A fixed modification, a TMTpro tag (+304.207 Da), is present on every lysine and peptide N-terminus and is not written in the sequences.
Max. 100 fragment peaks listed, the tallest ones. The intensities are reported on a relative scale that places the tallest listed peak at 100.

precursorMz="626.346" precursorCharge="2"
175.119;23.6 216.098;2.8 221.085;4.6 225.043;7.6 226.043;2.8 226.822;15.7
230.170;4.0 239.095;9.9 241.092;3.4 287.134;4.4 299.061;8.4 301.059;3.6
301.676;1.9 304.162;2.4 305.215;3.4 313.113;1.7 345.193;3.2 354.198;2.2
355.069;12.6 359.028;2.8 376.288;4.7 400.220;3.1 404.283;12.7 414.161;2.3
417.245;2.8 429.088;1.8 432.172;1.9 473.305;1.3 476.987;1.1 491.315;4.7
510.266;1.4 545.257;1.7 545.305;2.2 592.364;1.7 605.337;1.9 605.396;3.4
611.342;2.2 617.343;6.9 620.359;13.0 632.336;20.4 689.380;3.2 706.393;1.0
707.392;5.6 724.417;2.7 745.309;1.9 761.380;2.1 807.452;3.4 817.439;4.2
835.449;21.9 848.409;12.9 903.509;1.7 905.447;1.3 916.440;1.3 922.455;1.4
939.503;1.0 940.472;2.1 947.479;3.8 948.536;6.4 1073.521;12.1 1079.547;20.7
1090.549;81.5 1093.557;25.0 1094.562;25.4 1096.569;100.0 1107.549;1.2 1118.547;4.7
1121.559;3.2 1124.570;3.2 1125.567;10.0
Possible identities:
- VSESQLER, probability 99%
Modified residues: only the fixed ones; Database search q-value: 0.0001; From protein: Uncharacterized protein (Bd1948, Q6MLQ9); Position in protein: 59-66; Protein's organism: Bdellovibrio bacteriovorus; Stretches of unproven order: none
Interpreted peaks:
175.119 y1
835.449 b5
632.336 y5
620.359 b3
848.409 y7
404.283 b1
617.343 prec-H2O++
948.536 b6
707.392 b4
376.288 a1
491.315 b2
287.134 y2-NH3
817.439 b5-H2O
807.452 a5
305.215 cleaved tag
689.380 b4-H2O
400.220 y3-NH3
417.245 y3
304.162 y2
545.305 y4
761.380 y6
432.172 internal SESQ
592.364 a3
473.305 b2-H2O

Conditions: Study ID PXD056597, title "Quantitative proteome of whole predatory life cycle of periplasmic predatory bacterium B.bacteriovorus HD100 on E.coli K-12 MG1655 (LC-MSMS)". The sample was prepared from Bdellovibrio bacteriovorus HD100. The sample: strain: HD100 and K-12 MG1655; material: cell pellet; genotype: wild type; medium: Ca/HEPES buffer. Protease for the digest: trypsin. Acquisition was done on Orbitrap Fusion Lumos.